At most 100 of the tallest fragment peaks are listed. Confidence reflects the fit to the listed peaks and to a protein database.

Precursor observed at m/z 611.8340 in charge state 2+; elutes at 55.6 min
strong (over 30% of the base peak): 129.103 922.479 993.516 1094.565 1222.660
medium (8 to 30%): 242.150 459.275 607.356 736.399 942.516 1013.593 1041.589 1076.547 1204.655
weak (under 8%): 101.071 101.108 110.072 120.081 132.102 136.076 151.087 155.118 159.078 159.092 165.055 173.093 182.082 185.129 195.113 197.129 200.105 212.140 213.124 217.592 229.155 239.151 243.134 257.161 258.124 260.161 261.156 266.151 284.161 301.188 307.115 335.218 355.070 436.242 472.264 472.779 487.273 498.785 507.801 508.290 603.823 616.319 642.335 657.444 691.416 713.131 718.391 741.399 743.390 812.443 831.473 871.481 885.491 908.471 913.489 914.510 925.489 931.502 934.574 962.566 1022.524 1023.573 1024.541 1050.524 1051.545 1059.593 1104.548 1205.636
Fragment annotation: 993.516 -> y8; 1094.565 -> y9; 1222.660 -> precursor; 922.479 -> y7; 736.399 -> y6; 607.356 -> y5; 1013.593 -> a9; 1041.589 -> b9; 1076.547 -> y9-H2O; 942.516 -> b8; 101.108 -> a1; 212.140 -> b2-H2O; 182.082 -> y1; 925.489 -> b8-NH3; 136.076 -> Y immonium; 508.290 -> y4; 159.092 -> W immonium; 213.124 -> b2-NH3; 301.188 -> b3; 1023.573 -> b9-H2O; 173.093 -> TA internal; 258.124 -> AW internal; 436.242 -> b7²⁺; 718.391 -> y6-H2O; 871.481 -> b7; 284.161 -> b3-NH3
Top candidate: KTAWEVRAVY
Conf.: high, 99%
Modified residues: none
Calculated mass: 1221.6506 Da
Mass error: +2.3 ppm
Bond coverage: 9 of 9
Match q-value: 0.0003
From protein: Mitogen-activated protein kinase 12 (MAPK12, P53778)
Location: 18-27
Organism: Homo sapiens
Precursor neutral mass: 1221.653 Da
Residues whose order the peaks leave open: none

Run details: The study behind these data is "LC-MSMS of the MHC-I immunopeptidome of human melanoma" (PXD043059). The sample analysed here came from Homo sapiens. The sample: extract: MHC class I immunoprecipitated peptides. Peptides analyzed as is, no protease digest. Which instrument? orbitrap.